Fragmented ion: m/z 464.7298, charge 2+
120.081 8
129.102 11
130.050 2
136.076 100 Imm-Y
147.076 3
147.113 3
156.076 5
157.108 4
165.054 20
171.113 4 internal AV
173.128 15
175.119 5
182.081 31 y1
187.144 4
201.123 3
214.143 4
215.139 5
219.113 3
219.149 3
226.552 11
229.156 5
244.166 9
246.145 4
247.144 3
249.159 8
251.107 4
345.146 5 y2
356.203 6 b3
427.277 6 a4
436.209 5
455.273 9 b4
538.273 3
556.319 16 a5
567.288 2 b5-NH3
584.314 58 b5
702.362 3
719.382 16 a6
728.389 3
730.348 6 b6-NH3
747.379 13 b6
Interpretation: RQAVEYY
Match confidence: probable, 90%
Not ruled out: none close
Molecular formula: C42H61N11O13
Monoisotopic mass: 927.4450 Da
Protein's organism: Fervidobacterium changbaicum
Precursor neutral mass: 927.445 Da

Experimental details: The sample was prepared from Fervidobacterium changbaicum. Bead-beating protein extraction, short SDS-PAGE migration, single band excision, cysteine alkylation, trypsin digestion; Exploris 480 data-dependent acquisition, label-free spectral counting. Sample details: strain: CBS-1; genome: CP026721. The digestion used trypsin. What were the spectra measured on? Orbitrap Exploris 480.